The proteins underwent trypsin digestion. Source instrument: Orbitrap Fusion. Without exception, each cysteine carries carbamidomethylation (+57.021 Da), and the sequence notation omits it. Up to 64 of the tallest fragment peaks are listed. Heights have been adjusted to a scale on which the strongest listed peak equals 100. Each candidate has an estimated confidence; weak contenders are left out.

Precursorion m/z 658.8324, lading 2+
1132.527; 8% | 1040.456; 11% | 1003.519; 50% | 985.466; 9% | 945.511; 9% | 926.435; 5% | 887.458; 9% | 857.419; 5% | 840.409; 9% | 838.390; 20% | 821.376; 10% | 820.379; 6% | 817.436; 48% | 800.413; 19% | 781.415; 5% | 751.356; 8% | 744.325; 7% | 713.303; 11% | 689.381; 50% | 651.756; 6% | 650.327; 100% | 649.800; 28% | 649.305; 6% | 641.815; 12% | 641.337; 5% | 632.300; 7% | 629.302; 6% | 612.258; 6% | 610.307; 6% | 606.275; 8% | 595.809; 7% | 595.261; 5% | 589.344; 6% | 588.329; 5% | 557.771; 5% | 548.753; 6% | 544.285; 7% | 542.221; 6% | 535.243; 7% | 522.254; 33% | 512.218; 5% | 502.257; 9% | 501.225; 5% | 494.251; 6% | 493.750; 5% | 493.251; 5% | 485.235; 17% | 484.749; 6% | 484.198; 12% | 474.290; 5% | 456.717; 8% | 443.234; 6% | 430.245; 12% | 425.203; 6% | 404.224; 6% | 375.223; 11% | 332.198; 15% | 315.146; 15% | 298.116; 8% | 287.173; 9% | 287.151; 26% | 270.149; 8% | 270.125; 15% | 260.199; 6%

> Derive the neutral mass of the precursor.
The calculation (m/z − 1.00728) × 2 returns 1315.650 Da.

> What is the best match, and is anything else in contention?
{"IAFFSTQPYDK": "90%"}

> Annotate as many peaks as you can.
- y5, 650.327
- y4, 522.254
- y7, 838.390
- b3, 332.198
- y7-NH3, 821.376
- y8, 985.466
- y9, 1132.527
- y6, 751.356
- y5-H2O, 632.300
- y7-H2O, 820.379
- y3, 425.203
- y9-H2O 2+, 557.771
Further peaks fit a co-eluting peptide: QWWQTNVDIK, 2+, precursor 659.33. Ions: y2 260.199, b2 315.146, y3 375.223, y4 474.290, b3 501.225, y6 689.381, y7 817.436, y8 1003.519